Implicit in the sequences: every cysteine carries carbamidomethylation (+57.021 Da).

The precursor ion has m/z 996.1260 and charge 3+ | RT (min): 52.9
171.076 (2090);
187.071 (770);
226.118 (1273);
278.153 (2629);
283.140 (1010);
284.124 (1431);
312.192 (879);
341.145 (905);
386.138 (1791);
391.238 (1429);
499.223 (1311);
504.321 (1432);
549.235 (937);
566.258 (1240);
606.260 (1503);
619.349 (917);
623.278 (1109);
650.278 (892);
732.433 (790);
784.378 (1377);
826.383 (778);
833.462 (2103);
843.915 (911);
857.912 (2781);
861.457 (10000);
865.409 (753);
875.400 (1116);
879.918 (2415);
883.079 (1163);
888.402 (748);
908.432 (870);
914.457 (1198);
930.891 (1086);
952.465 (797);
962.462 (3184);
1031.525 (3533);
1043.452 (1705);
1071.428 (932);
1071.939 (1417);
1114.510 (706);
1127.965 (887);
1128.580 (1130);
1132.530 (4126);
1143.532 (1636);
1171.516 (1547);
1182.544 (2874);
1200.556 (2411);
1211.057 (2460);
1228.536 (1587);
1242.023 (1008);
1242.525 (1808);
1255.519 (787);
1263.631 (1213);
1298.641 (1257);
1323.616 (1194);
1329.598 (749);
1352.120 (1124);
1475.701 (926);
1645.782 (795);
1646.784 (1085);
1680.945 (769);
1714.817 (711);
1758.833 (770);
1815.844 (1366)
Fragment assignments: y_2 at 278.153, y_3 at 391.238, y_4 at 504.321, y_5 at 619.349, y_6 at 732.433, y_10 at 1263.631, y_12 at 1475.701, y_14 at 1645.782, y_15 at 1758.833, y_15^2 at 879.918, y_16 at 1815.844, y_16^2 at 908.432, y_21^2 at 1182.544, y_22^2 at 1211.057, y_24^2 at 1323.616, y_25^2 at 1352.120, b_3 at 284.124, b_4 at 341.145, b_6 at 566.258, b_7 at 623.278, b_11 at 1043.452, b_12 at 1171.516, b_13 at 1228.536, b_21^2 at 1071.428, b_22^2 at 1127.965, b_24^2 at 1242.023, b_6-NH3 at 549.235, internal-GPQ at 283.140, internal-P[+15.9949]P[+15.9949]GHQG at 606.260, b_21^2+i at 1071.939, b_24^2+i at 1242.525, y_14+i at 1646.784
Potential peptides:
1. GPEGPQGP[+15.9949]P[+15.9949]GHQGP[+15.9949]P[+15.9949]GPDECEILDIIMK (0.65)
2. GPEGPQGPP[+15.9949]GH[+15.9949]QGP[+15.9949]P[+15.9949]GPDECEILDIIMK (0.05)
Neutral mass: 2985.356 Da

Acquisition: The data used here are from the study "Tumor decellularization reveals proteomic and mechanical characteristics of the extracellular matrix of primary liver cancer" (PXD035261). The sample material stems from Homo sapiens. Digest: trypsin. Acquisition: HCD on Orbitrap Fusion Lumos.